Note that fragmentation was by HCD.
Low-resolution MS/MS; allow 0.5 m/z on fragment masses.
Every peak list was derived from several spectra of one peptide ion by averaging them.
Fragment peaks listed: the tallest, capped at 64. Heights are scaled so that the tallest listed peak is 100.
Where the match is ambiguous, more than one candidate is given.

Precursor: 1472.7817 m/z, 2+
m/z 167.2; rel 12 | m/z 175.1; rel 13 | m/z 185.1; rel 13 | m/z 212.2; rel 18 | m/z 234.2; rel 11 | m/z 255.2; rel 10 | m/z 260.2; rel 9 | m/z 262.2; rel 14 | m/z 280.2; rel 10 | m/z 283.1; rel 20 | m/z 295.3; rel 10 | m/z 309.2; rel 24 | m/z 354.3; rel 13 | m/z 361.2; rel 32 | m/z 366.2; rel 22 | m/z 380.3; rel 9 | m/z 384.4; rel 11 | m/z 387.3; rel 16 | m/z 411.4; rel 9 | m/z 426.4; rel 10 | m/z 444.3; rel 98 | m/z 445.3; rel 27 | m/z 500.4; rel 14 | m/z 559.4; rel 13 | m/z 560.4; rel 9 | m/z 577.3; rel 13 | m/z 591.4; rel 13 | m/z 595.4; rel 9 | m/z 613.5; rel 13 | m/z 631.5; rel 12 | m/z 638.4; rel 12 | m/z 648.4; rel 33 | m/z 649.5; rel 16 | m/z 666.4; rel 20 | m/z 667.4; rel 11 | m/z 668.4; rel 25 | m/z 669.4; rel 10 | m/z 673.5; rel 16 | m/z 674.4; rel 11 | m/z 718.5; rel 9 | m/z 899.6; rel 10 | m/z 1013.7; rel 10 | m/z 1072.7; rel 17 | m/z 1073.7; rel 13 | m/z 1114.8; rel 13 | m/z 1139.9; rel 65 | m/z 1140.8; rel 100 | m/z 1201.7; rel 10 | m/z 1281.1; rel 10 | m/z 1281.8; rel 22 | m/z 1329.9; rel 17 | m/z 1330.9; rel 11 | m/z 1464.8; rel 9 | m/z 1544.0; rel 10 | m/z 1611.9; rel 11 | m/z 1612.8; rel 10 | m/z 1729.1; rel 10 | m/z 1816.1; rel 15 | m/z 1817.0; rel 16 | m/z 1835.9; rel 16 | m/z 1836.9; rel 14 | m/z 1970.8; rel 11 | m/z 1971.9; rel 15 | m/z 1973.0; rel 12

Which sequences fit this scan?
1. NFVAQASPSAGVSGQTIQESMQLLLLVR (firm, 99%)

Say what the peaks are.
175.1 (y1+), 234.2 (a2+), 262.2 (b2+), 361.2 (b3+), 387.3 (y3+), 500.4 (y4+), 560.4 (b5+), 595.4 (y5-H2O+), 613.5 (y5+), 631.5 (b6+), 718.5 (b7+), 899.6 (y16-H2O++), 1072.7 (y9+), 1073.7 (y9+ M+1), 1201.7 (y10+), 1329.9 (y11+), 1330.9 (y11+ M+1), 1544.0 (y13+), 1729.1 (y15+), 1816.1 (y16+), 1817.0 (y16+ M+1)

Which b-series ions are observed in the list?
b2, b3, b5, b6 and b7.

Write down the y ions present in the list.
y1, y3, y4, y5, y9, y10, y11, y13, y15 and y16.

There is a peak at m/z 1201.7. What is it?
At m/z 1201.7 the ion is y10+, which denotes the last 10 residues (ESMQLLLLVR), charge 1+.